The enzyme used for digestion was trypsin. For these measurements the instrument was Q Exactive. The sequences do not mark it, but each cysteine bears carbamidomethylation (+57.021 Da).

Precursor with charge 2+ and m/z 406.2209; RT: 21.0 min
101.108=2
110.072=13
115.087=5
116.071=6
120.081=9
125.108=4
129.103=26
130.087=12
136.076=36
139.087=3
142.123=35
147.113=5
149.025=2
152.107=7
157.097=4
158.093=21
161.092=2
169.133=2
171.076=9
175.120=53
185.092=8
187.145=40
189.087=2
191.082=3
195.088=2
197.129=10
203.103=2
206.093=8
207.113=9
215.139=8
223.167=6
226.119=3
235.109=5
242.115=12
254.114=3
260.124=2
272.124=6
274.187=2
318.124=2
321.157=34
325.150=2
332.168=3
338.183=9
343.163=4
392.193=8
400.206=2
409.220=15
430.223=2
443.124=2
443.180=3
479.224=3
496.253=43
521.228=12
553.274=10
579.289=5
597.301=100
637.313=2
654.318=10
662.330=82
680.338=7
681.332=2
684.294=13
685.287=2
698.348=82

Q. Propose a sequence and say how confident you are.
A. {"ITTSAYR": "near certain"}

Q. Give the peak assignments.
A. 175.120 [y1], 338.183 [y2], 409.220 [y3], 496.253 [y4], 597.301 [y5], 698.348 [y6], 215.139 [b2], 158.093 [y1-NH3], 321.157 [y2-NH3], 392.193 [y3-NH3], 479.224 [y4-NH3], 579.289 [y5-H2O], 680.338 [y6-H2O], 197.129 [b2-H2O], 187.145 [a2], 161.092 [int. TS-CO], 171.076 [int. TS-H2O], 185.092 [int. TT-H2O], 189.087 [int. TS], 203.103 [int. TT], 207.113 [int. AY-CO], 235.109 [int. AY], 242.115 [int. TSA-H2O], 260.124 [int. TSA], 136.076 [Y immonium]

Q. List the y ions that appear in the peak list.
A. y1, y2, y3, y4, y5 and y6.

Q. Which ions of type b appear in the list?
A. b2.